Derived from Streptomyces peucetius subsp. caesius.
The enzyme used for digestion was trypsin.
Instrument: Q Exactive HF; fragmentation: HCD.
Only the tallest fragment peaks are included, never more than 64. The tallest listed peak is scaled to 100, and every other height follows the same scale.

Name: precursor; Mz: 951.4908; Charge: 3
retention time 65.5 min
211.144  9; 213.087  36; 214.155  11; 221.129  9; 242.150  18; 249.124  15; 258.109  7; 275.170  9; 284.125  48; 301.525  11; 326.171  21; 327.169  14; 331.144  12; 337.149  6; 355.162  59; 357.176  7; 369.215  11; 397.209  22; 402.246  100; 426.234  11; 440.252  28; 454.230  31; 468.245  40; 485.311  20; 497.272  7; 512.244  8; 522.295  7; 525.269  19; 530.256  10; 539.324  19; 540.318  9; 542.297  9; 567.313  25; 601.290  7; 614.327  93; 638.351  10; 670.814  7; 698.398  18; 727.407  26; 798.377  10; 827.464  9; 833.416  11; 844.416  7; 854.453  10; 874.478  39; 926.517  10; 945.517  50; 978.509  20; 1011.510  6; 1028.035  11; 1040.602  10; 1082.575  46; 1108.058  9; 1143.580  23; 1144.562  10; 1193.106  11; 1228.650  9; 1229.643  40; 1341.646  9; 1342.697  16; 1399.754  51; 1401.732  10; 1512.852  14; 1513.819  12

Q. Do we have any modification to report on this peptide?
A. Yes. Modification list: carbamidomethylation on C8.

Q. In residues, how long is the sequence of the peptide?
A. Residues: 29.

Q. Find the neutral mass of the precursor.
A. Evaluating 3 × (m/z − 1.00728) gives 2851.451 Da.

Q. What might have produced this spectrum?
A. LPDAAVAC[Carbamidomethyl]VGGGSNAIGLFHAFIPDAGVR
Probability: 0.99

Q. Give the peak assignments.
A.
211.144	b2
213.087	int PD
242.150	int AAV
258.109	int DAA
284.125	int PDA
326.171	b3
331.144	int VAC[Carbamidomethyl]
355.162	int PDAA
357.176	int DAAV
369.215	a4
397.209	b4
402.246	y4
440.252	a5
454.230	int PDAAV
468.245	b5
525.269	int PDAAVA
567.313	b6
614.327	y6
638.351	b7
727.407	y7
798.377	b8
874.478	y8
945.517	y9
978.509	y20²⁺
1028.035	y21²⁺
1082.575	y10
1108.058	y22²⁺
1143.580	y23²⁺
1193.106	y24²⁺
1229.643	y11
1399.754	y13
1512.852	y14